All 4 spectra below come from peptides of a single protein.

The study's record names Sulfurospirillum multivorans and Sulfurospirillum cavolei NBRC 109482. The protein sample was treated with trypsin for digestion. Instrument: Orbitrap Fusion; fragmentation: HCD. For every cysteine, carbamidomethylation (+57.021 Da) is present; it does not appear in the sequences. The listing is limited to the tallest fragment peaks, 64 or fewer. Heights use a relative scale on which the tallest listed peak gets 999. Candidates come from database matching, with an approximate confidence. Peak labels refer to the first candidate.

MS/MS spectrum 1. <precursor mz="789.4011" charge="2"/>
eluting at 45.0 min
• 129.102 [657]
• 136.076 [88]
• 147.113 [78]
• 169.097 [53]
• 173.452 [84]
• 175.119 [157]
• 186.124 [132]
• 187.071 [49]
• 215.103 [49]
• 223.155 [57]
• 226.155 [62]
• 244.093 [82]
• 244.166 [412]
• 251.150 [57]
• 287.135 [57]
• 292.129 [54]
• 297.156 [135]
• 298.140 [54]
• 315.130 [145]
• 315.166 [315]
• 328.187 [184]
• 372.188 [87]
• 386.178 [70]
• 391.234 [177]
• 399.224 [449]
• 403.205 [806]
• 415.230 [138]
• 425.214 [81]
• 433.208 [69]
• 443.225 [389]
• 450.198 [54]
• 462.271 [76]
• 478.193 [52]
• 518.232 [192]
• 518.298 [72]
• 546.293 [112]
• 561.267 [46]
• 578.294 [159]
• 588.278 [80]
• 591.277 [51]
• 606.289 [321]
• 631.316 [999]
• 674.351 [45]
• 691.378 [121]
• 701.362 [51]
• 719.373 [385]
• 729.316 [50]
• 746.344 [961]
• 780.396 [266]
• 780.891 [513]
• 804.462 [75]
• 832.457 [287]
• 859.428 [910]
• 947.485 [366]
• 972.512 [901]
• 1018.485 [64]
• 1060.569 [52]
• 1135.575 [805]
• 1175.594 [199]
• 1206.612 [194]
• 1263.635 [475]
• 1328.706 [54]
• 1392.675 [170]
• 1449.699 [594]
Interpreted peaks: 136.08 imm Y; 169.10 b2-NH3+; 175.12 y1+; 186.12 b2+; 187.07 GE internal; 244.09 GEG internal; 292.13 GAY internal; 297.16 b3-H2O+; 298.14 b3-NH3+; 315.13 GEGA internal; 315.17 b3+; 372.19 b4+; 386.18 y3-NH3+; 403.21 y3+; 415.23 a5+; 425.21 b5-H2O+; 443.23 b5+; 518.23 y4+; 578.29 a6+; 588.28 b6-H2O+; 606.29 b6+; 631.32 y5+; 691.38 a7+; 701.36 b7-H2O+; 719.37 b7+; 729.32 y6-NH3+; 746.34 y6+; 780.40 parent-H2O++; 780.89 parent-NH3++; 804.46 a8+; 832.46 b8+; 859.43 y7+; 947.49 b9+; 972.51 y8+; 1060.57 b10+; 1135.58 y9+; 1175.59 b11+; 1206.61 y10+; 1263.64 y11+; 1392.68 y12+; 1449.70 y13+
Top hit: KGEGAYLIDLDNNR
Confidence: almost certain
Alternatives: none

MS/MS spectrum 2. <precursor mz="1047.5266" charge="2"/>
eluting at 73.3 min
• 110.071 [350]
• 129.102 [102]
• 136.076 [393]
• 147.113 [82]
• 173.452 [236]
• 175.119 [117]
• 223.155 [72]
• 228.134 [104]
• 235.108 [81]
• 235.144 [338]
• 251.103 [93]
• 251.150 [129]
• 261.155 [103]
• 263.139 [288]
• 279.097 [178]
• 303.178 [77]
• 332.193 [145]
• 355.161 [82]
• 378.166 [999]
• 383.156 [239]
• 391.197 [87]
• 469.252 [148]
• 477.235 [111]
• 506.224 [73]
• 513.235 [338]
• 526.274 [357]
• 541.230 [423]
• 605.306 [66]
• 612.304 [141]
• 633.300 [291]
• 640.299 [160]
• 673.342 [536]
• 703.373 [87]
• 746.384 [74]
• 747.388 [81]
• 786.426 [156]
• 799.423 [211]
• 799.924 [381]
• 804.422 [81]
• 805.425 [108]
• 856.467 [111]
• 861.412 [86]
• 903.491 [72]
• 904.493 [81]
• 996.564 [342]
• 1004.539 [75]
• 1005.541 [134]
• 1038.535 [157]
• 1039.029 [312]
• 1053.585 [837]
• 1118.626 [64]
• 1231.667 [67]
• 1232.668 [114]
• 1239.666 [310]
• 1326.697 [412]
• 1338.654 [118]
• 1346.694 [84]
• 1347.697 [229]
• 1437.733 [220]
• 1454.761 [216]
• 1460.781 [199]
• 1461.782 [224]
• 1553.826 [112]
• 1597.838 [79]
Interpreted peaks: 110.07 imm H; 129.10 y1-H2O+; 136.08 imm Y; 147.11 y1+; 228.13 VQ internal; 235.14 a2+; 251.10 DY-CO internal; 261.16 y2+; 263.14 b2+; 279.10 DY internal; 332.19 y3+; 378.17 b3+; 391.20 YVQ internal; 469.25 y4+; 477.24 VDYV internal; 506.22 DYVQ internal; 513.24 a4+; 526.27 y5+; 541.23 b4+; 612.30 a5+; 640.30 b5+; 673.34 y6+; 786.43 y7+; 996.56 y9+; 1053.59 y10+; 1239.67 y11+; 1326.70 y12+; 1437.73 y13-NH3+; 1454.76 y13+; 1553.83 y14+
Top hit: YVDYVQSWGPLIFGHANK
Confidence: almost certain
Alternatives: none

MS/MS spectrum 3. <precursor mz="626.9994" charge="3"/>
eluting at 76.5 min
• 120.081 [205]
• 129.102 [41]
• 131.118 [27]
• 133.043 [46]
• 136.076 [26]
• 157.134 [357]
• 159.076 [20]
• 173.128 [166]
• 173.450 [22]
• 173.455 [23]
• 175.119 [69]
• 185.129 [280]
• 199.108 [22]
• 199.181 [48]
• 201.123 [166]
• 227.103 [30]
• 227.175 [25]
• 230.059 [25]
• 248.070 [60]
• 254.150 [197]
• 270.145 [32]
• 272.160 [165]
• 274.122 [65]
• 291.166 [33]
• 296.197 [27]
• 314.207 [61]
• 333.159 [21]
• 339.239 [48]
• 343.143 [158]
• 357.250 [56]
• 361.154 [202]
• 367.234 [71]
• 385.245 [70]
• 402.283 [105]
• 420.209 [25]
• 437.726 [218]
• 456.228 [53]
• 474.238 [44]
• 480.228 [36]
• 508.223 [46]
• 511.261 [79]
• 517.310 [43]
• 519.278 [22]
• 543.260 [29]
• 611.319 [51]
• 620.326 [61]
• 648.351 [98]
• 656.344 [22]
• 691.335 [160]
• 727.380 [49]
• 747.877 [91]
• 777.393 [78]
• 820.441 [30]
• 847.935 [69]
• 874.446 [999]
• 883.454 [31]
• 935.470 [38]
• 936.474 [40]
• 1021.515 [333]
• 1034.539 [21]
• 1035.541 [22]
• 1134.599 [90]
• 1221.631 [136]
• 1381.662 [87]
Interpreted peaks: 120.08 imm F; 133.04 imm C(cam); 157.13 a2+; 159.08 AS internal; 173.13 SL-CO internal; 175.12 y1+; 185.13 b2+; 199.11 PE-CO internal; 199.18 LI-CO internal; 201.12 SL internal; 227.10 PE internal; 227.18 LI internal; 230.06 CS-H2O internal; 248.07 CS internal; 254.15 b3-H2O+; 272.16 b3+; 274.12 IC internal; 296.20 SLI-H2O internal; 314.21 SLI internal; 343.14 ICS-H2O internal; 357.25 a4+; 361.15 ICS internal; 367.23 b4-H2O+; 385.25 b4+; 402.28 y3+; 437.73 y7++; 474.24 SLIC internal; 508.22 CSLF internal; 511.26 y8++; 517.31 y4+; 611.32 y10++; 648.35 y5+; 691.34 y11++; 727.38 b7-H2O+; 747.88 y12++; 777.39 y6+; 847.94 y14++; 874.45 y7+; 883.45 y15++; 1021.52 y8+; 1134.60 y9+; 1221.63 y10+; 1381.66 y11+
Top hit: LASLICSLFPEMDKVR
Confidence: almost certain
Alternatives: none
Looks chimeric with: ALNNALFVVDSLTVESGK, charge 3, m/z 626.34; its peaks: 291.17 y3+; 420.21 y4+; 519.28 y5+; 620.33 y6+; 820.44 y8+; 935.47 y9+; 1034.54 y10+

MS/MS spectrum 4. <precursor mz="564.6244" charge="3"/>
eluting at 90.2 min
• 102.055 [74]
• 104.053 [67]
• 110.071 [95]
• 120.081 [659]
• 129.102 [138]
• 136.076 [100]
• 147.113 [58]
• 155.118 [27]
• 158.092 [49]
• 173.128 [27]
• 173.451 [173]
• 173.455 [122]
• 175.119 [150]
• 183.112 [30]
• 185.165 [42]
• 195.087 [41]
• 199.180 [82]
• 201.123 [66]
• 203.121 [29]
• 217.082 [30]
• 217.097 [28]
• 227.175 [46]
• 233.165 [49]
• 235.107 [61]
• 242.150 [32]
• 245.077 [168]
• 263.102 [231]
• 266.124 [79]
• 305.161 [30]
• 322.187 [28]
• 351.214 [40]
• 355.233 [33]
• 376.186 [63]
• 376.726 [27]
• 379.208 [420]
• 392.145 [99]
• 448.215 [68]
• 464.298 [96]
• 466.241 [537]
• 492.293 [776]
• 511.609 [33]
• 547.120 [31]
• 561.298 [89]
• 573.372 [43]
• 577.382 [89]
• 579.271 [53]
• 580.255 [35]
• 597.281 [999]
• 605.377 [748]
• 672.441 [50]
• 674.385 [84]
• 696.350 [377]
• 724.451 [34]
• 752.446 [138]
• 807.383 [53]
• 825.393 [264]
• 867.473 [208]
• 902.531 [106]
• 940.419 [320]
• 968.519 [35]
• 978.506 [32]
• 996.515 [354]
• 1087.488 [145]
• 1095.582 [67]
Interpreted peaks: 102.06 imm E; 104.05 imm M; 110.07 imm H; 120.08 imm F; 158.09 y1-NH3+; 175.12 y1+; 195.09 b2+; 199.18 LL-CO internal; 217.08 DE-CO internal; 227.18 LL internal; 235.11 FD-CO internal; 242.15 GAL internal; 245.08 DE internal; 263.10 FD internal; 266.12 b3+; 305.16 y2-NH3+; 322.19 y2+; 351.21 a4+; 355.23 GALL internal; 376.19 IFD internal; 376.73 b7++; 379.21 b4+; 392.15 FDE internal; 464.30 a5+; 466.24 y4+; 492.29 b5+; 577.38 a6+; 579.27 y5-H2O+; 580.26 y5-NH3+; 597.28 y5+; 605.38 b6+; 696.35 y6+; 724.45 a7+; 752.45 b7+; 807.38 y7-H2O+; 825.39 y7+; 867.47 b8+; 940.42 y8+; 968.52 a9+; 978.51 b9-H2O+; 996.52 b9+; 1087.49 y9+; 1095.58 b10+
Top hit: HGALLIFDEVMSGFR
Confidence: almost certain
Alternatives: none

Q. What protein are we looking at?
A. Glutamate-1-semialdehyde 2,1-aminomutase (hemL, A0AA86ALB2, Sulfurospirillum multivorans).

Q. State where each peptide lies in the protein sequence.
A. KGEGAYLIDLDNNR (40-53), YVDYVQSWGPLIFGHANK (54-71), LASLICSLFPEMDKVR (97-112), HGALLIFDEVMSGFR (231-245).

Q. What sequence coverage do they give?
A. 63 of 428 residues; coverage 15%.